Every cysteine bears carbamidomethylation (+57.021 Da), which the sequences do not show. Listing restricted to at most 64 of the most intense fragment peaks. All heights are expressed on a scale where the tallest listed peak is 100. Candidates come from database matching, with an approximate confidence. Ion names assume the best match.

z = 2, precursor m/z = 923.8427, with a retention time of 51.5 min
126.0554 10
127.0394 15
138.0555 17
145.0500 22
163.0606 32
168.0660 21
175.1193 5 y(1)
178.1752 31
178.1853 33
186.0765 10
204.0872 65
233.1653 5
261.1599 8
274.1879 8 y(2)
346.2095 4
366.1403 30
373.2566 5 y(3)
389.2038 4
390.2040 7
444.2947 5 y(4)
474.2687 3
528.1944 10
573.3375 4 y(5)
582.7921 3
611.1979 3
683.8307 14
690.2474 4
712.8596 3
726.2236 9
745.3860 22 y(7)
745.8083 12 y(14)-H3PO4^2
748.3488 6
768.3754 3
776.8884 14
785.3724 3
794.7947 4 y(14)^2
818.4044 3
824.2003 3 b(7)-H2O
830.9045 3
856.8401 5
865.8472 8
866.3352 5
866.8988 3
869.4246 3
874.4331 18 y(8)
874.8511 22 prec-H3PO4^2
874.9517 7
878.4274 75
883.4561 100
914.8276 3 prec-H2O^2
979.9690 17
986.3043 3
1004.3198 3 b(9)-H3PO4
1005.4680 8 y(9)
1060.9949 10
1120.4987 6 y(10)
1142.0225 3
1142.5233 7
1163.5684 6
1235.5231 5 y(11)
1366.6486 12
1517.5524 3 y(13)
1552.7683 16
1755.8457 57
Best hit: EEAS[Phospho]DDDMEGDEAVVR (firm, 98%)
Monoisotopic mass: 1845.6612 Da
Share of listed intensity explained: 16%
Measured neutral mass: 1845.671 Da
Order not shown by the fragments: S4-D5, G10-D11

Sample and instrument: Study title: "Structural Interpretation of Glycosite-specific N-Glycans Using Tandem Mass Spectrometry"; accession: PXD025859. Experimental condition: organism: Mus musculus; material: brain; treatment: fucosidase. The proteins underwent trypsin digestion. MS/MS on Orbitrap Fusion Lumos, fragmentation by HCD.